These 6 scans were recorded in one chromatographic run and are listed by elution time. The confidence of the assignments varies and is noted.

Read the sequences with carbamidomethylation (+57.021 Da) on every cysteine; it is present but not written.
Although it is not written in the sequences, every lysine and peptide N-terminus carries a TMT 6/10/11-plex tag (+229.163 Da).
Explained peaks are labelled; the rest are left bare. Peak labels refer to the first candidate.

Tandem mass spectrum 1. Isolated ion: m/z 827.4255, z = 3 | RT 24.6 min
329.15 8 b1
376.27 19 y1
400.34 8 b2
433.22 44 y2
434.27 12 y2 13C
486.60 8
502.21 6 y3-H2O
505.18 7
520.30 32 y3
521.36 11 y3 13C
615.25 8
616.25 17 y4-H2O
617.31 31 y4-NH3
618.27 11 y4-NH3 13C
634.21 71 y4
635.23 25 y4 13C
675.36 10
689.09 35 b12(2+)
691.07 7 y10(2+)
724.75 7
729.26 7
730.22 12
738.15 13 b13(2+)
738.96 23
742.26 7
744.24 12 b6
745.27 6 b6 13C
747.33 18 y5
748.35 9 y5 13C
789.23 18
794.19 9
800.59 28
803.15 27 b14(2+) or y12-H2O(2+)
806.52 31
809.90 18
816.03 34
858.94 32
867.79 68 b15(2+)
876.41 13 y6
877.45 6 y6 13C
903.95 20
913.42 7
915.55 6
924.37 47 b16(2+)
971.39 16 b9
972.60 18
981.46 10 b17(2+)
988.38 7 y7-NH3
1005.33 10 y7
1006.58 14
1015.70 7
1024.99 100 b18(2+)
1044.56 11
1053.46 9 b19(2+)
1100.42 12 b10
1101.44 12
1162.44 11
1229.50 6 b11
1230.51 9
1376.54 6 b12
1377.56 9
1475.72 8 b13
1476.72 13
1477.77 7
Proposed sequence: VAGTGEGGLEEM(+15.99)VEELNSGK
Match confidence: 99%
Mods: oxidation on M12 | Share of listed intensity explained: 65% | Protein match: Drebrin-like protein (DBNL, Q9UJU6)

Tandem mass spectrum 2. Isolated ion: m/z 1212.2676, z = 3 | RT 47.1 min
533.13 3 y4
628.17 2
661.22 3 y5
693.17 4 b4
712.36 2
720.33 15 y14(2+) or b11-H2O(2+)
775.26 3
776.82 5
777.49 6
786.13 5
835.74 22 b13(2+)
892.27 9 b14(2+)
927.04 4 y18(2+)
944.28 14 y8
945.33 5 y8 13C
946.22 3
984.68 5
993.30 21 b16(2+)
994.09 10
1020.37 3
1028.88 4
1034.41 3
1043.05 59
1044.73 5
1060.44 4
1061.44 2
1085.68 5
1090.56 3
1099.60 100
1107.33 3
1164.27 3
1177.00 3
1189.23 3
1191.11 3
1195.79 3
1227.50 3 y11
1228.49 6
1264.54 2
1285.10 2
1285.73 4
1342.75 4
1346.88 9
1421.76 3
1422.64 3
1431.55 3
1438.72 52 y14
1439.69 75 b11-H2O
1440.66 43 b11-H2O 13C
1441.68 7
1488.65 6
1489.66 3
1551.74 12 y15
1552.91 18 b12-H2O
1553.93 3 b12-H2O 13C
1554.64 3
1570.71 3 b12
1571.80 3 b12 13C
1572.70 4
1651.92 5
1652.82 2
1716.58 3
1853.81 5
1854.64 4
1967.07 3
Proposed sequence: DNPHFENGETSIVISDVLPGGPADGLLQENDR
Match confidence: 90%
Mods: only the fixed ones | Share of listed intensity explained: 49% | Protein match: Tight junction protein 2 (TJP2, Q9UDY2)

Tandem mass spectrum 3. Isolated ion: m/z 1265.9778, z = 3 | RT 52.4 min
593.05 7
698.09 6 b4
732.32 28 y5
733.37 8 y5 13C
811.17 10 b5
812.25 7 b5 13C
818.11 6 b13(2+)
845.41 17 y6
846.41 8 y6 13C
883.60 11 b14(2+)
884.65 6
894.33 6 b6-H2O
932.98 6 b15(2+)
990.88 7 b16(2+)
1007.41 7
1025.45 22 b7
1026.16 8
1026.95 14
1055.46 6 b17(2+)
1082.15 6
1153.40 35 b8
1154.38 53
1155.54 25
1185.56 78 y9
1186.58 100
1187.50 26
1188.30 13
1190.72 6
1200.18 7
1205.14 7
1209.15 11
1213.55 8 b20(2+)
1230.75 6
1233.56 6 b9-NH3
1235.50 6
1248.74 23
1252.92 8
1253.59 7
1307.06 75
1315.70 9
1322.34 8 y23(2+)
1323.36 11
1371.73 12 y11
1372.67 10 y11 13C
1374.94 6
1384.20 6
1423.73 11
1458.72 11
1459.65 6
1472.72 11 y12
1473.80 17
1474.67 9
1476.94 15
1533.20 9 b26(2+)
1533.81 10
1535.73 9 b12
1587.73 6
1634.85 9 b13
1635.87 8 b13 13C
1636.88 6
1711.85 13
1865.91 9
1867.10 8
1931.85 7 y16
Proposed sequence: SHDEITIQPGDIVMVDESQTGEPGWLGGELK
Match confidence: 99%
Mods: only the fixed ones | Share of listed intensity explained: 38%

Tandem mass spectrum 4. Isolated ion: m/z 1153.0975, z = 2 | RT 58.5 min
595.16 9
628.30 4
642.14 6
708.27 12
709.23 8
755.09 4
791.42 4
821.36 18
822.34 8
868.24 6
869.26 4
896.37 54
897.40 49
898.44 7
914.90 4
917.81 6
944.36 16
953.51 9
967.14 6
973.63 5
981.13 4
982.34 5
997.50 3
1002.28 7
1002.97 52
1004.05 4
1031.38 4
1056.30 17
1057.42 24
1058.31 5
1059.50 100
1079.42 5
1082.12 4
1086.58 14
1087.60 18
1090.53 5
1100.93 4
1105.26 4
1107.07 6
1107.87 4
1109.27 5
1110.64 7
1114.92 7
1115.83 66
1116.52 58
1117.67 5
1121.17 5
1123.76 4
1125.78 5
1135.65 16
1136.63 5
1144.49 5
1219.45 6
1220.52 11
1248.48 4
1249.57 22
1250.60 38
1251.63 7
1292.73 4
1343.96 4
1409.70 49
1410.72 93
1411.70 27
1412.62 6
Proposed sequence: unassigned

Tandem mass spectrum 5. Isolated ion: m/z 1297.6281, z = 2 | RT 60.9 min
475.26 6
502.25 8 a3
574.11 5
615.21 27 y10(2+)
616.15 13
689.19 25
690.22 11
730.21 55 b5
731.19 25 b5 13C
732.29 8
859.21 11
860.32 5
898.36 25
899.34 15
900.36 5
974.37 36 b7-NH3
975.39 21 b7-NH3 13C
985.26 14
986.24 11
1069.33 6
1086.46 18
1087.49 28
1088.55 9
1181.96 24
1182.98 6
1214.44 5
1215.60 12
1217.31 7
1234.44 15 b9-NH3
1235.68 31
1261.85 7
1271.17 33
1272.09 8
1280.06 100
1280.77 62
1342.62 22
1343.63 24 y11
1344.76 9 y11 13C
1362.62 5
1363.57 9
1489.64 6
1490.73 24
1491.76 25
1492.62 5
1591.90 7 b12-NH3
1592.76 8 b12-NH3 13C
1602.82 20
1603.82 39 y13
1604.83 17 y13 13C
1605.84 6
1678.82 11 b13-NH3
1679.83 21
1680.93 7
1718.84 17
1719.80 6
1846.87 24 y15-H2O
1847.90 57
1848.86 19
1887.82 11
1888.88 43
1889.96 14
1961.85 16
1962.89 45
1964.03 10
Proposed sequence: AQTTVTCMENGWSPTPRCIR
Match confidence: 75%

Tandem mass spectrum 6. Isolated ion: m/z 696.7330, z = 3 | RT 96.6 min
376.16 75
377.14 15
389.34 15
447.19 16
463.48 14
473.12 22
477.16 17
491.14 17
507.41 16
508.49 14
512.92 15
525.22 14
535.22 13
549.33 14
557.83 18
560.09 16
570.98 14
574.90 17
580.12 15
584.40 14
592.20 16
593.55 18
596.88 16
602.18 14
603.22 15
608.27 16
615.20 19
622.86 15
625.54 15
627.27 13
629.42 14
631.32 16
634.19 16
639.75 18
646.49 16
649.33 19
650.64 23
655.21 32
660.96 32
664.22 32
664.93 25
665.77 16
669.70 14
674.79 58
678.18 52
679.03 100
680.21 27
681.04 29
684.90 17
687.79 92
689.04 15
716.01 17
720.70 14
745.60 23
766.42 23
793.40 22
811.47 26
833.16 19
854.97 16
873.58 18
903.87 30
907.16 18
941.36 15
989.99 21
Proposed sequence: unassigned

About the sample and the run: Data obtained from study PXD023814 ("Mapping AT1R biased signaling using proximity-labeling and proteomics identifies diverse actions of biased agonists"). Species sampled: Homo sapiens. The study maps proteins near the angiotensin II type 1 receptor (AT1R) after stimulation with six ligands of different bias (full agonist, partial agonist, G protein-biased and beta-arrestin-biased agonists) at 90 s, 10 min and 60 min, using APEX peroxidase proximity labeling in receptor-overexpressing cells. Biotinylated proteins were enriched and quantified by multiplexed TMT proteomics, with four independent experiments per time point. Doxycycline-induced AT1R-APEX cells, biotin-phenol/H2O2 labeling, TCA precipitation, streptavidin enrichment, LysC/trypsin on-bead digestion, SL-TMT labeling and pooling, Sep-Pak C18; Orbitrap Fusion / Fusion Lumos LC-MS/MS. Conditions of this sample: material: cells (streptavidin-enriched proximity-labeled proteins); genotype: doxycycline-inducible AT1R-APEX overexpression; extract: biotin-streptavidin enrichment; method: TMT multiplexed labeling, Orbitrap. Enzyme: trypsin. Note that fragmentation was by CID. Fragment tolerance: 0.5 m/z.